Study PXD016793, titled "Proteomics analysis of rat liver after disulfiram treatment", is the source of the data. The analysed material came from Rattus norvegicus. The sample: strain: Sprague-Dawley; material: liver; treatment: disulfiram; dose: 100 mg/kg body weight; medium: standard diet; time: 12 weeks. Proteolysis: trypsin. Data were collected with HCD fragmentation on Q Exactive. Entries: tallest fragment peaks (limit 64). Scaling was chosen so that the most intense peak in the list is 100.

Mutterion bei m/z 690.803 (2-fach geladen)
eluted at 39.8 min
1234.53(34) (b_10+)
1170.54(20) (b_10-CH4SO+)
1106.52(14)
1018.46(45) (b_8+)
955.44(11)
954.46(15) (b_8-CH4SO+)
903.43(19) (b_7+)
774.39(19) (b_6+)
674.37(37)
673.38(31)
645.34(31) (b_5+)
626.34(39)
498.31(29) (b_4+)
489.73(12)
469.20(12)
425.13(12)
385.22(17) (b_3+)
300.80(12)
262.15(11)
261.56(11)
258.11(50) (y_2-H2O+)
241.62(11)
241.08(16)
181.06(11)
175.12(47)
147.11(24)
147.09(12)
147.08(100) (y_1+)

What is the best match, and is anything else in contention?
1. RVEIM[Oxidation]EEDSEQ (0.99)